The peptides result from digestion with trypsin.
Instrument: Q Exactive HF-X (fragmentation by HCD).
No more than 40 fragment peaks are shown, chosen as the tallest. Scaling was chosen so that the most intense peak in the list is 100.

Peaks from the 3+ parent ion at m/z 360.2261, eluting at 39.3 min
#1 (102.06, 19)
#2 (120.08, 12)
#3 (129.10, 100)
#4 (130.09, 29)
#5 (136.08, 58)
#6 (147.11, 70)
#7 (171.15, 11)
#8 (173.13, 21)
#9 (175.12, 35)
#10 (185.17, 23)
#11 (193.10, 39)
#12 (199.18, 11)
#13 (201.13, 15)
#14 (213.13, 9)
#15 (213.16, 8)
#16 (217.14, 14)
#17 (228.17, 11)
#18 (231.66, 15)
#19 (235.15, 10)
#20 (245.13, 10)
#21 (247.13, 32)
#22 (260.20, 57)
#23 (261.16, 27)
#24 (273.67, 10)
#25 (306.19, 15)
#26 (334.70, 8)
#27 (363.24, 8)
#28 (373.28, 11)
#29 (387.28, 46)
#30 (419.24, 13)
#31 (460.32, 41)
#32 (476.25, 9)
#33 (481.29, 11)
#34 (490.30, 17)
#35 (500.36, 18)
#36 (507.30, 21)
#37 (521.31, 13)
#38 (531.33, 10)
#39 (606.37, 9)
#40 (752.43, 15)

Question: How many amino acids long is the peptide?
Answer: The peptide is 9 residues long.

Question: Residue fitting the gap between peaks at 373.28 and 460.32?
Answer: The step is 87.04; serine (S) has residue mass 87.03 and matches it.

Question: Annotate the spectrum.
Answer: imm E at 102.06, y1-H2O at 129.10, y1-NH3 at 130.09, imm Y at 136.08, y1 at 147.11, b2 at 228.17, y2 at 260.20, y3 at 373.28, y4 at 460.32, y8-H2O++ at 481.29, b4 at 490.30, y6 at 752.43

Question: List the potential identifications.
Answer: VKVYESIIK, 99%

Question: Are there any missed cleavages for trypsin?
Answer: 1, on the C-terminal side of K2.